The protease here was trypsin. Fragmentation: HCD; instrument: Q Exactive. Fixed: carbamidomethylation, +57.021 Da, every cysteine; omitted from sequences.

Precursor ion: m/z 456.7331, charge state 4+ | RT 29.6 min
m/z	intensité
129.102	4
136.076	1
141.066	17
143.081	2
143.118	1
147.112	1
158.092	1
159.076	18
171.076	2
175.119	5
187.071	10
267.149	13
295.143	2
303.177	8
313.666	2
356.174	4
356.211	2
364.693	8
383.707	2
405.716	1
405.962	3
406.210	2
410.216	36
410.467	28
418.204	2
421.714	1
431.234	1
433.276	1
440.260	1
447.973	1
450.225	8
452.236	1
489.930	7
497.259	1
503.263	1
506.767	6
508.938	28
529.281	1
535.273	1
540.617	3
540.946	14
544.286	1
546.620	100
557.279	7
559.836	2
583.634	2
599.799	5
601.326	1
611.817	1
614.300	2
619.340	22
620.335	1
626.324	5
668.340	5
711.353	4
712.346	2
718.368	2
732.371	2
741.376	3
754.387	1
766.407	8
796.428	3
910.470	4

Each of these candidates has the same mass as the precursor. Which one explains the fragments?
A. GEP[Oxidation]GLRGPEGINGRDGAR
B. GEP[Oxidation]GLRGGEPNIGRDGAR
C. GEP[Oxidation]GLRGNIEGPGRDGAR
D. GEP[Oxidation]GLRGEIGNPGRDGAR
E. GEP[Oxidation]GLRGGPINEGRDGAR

D, peptide GEP[Oxidation]GLRGEIGNPGRDGAR. The b and y ions that match come to 11 for A, 11 for B, 13 for C, 15 for D and 11 for E.

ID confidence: strong
Peaks accounted for:
143.081 int. P[Oxidation]G-CO
158.092 y1-NH3
159.076 a2
171.076 int. P[Oxidation]G
175.119 y1
187.071 b2
303.177 y3
313.666 b6(2+)
364.693 y7(2+)
410.216 y16(4+)
410.467 y16(4+) 13C
418.204 y4
421.714 y8(2+)
440.260 int. P[Oxidation]GLR
450.225 y9(2+)
452.236 y13(3+)
489.930 y14(3+)
506.767 y10(2+)
508.938 y15(3+)
546.620 y16(3+)
557.279 y5-NH3
599.799 y12(2+)
614.300 y6-NH3
626.324 b6
711.353 y7-NH3
754.387 y15-NH3(2+)